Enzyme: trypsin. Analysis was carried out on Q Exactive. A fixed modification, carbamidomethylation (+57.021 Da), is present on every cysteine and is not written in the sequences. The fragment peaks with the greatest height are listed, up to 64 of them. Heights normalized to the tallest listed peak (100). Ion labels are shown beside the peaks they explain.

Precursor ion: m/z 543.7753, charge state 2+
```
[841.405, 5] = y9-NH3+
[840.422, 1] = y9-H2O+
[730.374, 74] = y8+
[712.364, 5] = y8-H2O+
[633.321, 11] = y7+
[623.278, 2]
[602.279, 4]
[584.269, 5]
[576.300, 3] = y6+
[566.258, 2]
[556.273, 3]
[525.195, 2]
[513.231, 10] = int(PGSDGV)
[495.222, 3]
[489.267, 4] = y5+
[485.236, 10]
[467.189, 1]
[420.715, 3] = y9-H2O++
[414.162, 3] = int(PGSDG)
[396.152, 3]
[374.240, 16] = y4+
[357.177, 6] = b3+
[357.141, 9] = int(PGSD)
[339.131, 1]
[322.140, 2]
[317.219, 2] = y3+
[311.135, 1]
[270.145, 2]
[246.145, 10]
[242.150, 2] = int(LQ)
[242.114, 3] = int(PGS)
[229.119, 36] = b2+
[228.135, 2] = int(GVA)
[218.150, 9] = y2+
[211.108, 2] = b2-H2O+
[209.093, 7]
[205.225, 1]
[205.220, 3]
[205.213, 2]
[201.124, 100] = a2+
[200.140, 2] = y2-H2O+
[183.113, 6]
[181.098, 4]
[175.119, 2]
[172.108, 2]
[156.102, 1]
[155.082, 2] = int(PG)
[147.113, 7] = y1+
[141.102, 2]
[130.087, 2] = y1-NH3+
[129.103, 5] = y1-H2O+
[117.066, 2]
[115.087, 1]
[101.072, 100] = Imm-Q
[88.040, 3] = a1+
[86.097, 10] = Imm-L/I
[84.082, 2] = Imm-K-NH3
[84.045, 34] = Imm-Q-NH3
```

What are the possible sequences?
DLQPGSDGVAK (0.99)

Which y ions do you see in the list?
y1, y2, y3, y4, y5, y6, y7 and y8.

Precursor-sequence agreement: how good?
Against the calculated m/z of 543.7749, the error is +0.7 ppm.